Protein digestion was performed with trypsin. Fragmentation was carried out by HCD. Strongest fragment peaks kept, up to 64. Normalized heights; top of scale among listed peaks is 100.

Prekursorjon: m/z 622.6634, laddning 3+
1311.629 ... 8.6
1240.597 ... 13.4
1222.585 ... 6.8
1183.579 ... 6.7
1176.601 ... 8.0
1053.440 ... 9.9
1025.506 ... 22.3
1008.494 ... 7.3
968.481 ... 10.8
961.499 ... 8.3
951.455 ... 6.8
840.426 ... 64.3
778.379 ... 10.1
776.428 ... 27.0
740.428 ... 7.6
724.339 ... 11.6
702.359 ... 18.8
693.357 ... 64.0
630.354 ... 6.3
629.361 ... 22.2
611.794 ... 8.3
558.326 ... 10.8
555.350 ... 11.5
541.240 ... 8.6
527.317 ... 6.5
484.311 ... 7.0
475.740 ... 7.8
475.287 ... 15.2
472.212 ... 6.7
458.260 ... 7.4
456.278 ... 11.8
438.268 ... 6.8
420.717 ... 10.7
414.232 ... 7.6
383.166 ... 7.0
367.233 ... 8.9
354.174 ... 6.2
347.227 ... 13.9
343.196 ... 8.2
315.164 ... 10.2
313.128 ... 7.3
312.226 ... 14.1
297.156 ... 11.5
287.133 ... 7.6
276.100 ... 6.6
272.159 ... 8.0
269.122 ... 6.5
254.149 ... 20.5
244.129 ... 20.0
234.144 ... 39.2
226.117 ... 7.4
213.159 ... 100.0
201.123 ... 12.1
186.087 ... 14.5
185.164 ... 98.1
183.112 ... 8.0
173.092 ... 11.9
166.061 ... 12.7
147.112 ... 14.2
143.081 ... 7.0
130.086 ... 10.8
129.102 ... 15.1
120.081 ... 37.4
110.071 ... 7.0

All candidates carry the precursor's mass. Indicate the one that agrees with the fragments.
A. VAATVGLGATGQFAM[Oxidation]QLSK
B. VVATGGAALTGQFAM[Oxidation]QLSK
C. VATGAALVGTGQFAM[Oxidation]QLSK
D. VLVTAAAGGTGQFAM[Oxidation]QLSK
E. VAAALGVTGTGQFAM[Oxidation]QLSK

D, VLVTAAAGGTGQFAM[Oxidation]QLSK.

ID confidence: very high, 99%
What each peak is:
| m/z | ion |
|---|---|
| 120.08 | F immonium |
| 129.10 | y1-18 |
| 130.09 | y1-17 |
| 143.08 | int. AA |
| 147.11 | y1 |
| 173.09 | int. TA |
| 183.11 | int. VT-18 |
| 185.16 | a2 |
| 186.09 | int. GQ |
| 201.12 | int. VT |
| 213.16 | b2 |
| 226.12 | int. TAA-18 |
| 234.14 | y2 |
| 244.13 | int. TAA |
| 254.15 | int. VTA-18 |
| 269.12 | int. TGQ-18 |
| 272.16 | int. VTA |
| 276.10 | int. M[Oxidation]Q |
| 287.13 | int. TGQ |
| 312.23 | b3 |
| 315.16 | int. TAAA |
| 343.20 | int. VTAA |
| 347.23 | y3 |
| 420.72 | y7^2 |
| 458.26 | y4-17 |
| 475.29 | y4 |
| 475.74 | y8-18^2 |
| 484.31 | b5 |
| 555.35 | b6 |
| 558.33 | y5-64 |
| 611.79 | y12-18^2 |
| 629.36 | y6-64 |
| 693.36 | y6 |
| 740.43 | b9 |
| 776.43 | y7-64 |
| 840.43 | y7 |
| 951.46 | y8-17 |
| 968.48 | y8 |
| 1025.51 | y9 |
| 1176.60 | y12-64 |
| 1183.58 | y11 |
| 1222.59 | y12-18 |
| 1240.60 | y12 |
| 1311.63 | y13 |